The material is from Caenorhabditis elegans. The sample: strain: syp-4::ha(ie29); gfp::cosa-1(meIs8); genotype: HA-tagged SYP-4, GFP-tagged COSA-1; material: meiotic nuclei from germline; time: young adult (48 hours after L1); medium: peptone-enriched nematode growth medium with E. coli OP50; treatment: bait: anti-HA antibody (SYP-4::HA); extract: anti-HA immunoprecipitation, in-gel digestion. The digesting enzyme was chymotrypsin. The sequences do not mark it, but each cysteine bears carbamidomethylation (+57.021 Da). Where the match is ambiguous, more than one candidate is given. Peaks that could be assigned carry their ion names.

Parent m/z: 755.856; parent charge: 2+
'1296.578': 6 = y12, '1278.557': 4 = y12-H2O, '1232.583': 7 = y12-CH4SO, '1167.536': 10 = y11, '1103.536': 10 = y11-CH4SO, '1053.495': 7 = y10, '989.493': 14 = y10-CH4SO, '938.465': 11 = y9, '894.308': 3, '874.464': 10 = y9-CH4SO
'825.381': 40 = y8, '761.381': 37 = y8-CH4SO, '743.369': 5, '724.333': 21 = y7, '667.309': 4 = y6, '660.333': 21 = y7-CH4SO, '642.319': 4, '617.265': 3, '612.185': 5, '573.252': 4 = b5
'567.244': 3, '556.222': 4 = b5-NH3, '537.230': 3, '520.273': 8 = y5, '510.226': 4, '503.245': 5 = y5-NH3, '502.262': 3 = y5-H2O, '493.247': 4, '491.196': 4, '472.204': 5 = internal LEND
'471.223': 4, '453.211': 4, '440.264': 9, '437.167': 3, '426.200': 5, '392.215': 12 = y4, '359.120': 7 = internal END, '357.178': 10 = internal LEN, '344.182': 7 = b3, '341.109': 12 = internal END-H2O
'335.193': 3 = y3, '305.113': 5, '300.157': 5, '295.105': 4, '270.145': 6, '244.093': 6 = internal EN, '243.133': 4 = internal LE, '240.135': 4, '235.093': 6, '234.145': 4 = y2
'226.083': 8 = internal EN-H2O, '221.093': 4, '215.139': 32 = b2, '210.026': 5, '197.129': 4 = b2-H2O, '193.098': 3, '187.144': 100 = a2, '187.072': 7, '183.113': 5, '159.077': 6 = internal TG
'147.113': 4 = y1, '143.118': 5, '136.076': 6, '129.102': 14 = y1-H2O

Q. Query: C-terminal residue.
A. Lysine (K).

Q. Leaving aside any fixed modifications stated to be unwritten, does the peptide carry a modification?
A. Modified: yes (oxidation on M9).

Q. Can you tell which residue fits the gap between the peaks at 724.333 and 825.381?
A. For a gap of 101.048, the match is threonine (T), with residue mass 101.048.

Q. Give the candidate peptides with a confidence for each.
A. TLENDITGM[+15.9949]QGTSK - confident

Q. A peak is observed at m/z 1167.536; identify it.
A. Peak at m/z 1167.536, assigned y11: the last 11 residues (NDITGMQGTSK), charge 1+.

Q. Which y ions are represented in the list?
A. y1, y2, y3, y4, y5, y6, y7, y8, y9, y10, y11 and y12.

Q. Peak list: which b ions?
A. b2, b3 and b5.